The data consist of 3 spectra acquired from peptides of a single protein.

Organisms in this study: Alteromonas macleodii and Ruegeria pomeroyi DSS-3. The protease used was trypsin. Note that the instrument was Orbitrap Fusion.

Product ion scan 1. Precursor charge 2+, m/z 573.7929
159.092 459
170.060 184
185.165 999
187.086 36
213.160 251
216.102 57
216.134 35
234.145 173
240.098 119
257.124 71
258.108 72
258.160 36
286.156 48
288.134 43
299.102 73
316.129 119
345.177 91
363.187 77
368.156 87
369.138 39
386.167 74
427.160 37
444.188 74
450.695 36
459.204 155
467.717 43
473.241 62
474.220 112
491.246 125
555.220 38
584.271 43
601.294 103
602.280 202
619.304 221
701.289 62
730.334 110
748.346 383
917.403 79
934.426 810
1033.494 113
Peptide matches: {"IVWEQQESK": "99%"}
Marked peaks:
- 234.145: y2 +SK
- 363.187: y3 +E
- 491.246: y4 +Q
- 619.304: y5 +Q
- 748.346: y6 +E
- 934.426: y7 +W
- 467.717: y7^2+
- 1033.494: y8 +V
- 213.160: b2 +IV
- 216.134: y2-H2O
- 345.177: y3-H2O
- 474.220: y4-NH3
- 601.294: y5-H2O
- 602.280: y5-NH3
- 730.334: y6-H2O
- 917.403: y7-NH3
- 459.204: y7-NH3^2+
- 185.165: a2
- 240.098: EQ-H2O internal
- 257.124: QQ internal
- 258.108: EQ internal
- 258.160: VW-CO internal
- 286.156: VW internal
- 288.134: WE-CO internal
- 316.129: WE internal
- 368.156: EQQ-H2O internal
- 386.167: EQQ internal
- 444.188: WEQ internal
- 159.092: W immonium

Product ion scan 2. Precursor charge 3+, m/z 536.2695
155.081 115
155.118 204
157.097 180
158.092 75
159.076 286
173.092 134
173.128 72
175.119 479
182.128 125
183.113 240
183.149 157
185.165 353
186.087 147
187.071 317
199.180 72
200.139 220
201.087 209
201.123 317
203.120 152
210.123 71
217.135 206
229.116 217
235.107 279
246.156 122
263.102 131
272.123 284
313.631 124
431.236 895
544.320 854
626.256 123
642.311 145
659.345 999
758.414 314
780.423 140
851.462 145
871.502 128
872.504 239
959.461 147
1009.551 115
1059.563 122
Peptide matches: {"GVDFEGMLVDLGQAR": "99%"}
Marked peaks:
- 175.119: y1 +R
- 246.156: y2 +A
- 431.236: y4 +GQ
- 544.320: y5 +L
- 659.345: y6 +D
- 758.414: y7 +V
- 871.502: y8 +L
- 1059.563: y10 +GM
- 157.097: b2 +GV
- 272.123: b3 +D
- 158.092: y1-NH3
- 159.076: EG-CO internal
- 186.087: GQ internal
- 187.071: EG internal
- 235.107: DF-CO internal
- 263.102: DF internal

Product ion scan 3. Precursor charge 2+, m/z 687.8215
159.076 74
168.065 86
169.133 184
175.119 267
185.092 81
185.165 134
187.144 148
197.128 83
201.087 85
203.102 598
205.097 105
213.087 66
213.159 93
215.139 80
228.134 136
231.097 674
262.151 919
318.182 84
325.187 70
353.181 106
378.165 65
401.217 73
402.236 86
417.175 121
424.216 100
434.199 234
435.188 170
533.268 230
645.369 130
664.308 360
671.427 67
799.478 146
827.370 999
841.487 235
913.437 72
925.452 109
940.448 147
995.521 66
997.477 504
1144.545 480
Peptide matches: {"TEFGIYMVGDSR": "99%"}
Marked peaks:
- 175.119: y1 +R
- 262.151: y2 +S
- 434.199: y4 +GD
- 533.268: y5 +V
- 664.308: y6 +M
- 827.370: y7 +Y
- 940.448: y8 +I
- 997.477: y9 +G
- 1144.545: y10 +F
- 231.097: b2 +TE
- 378.165: b3 +F
- 435.188: b4 +G
- 213.087: b2-H2O
- 417.175: b4-H2O
- 203.102: a2
- 205.097: FG internal
- 318.182: FGI internal

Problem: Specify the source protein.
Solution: Aromatic amino acid aminotransferase (tyrB, Q5LM44, Ruegeria pomeroyi).

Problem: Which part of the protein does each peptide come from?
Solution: IVWEQQESK (55-63), GVDFEGMLVDLGQAR (153-167), TEFGIYMVGDSR (360-371).

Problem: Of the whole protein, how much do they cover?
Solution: Sequence coverage: 36/394 residues, 9%.